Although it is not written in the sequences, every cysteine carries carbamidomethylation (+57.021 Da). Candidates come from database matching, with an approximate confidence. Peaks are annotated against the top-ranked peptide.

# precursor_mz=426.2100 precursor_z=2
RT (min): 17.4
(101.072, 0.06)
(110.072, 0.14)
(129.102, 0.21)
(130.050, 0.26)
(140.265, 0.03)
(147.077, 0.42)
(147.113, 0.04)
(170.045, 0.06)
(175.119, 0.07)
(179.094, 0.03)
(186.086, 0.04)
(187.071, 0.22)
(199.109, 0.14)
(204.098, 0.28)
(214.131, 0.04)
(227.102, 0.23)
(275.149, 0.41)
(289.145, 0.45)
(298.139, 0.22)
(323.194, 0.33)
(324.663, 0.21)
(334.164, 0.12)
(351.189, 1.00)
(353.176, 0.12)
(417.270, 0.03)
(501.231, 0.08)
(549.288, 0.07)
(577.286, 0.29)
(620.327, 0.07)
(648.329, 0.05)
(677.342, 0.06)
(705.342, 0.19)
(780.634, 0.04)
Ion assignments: 147.08 [y1], 204.10 [y2], 501.23 [y5], 214.13 [b2], 351.19 [b3], 577.29 [b5], 289.15 [b5 2+], 648.33 [b6], 324.66 [b6 2+], 705.34 [b7], 353.18 [b7 2+], 130.05 [y1-NH3], 186.09 [y2-H2O], 187.07 [y2-NH3], 334.16 [b3-NH3], 323.19 [a3], 549.29 [a5], 620.33 [a6], 199.11 [internal PE-CO], 227.10 [internal PE], 298.14 [internal PEA], 101.07 [imm(Q)], 110.07 [imm(H)]
Candidate: RGHPEAGQ
Confidence in the match: 0.99
PTMs: none
Formula: C34H54N14O12
Calculated monoisotopic mass: 850.4046 Da
Organism: Homo sapiens
Order taken from the database: R1-G2, P4-E5

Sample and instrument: The sample was obtained from Homo sapiens. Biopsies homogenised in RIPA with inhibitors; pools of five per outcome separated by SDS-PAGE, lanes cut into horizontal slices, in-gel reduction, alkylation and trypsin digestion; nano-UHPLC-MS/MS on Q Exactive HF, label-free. Experimental condition: run type: fraction series; material: kidney cortex biopsy, pooled; fraction: gel slice 17. Proteolysis: trypsin. Run on Q Exactive HF.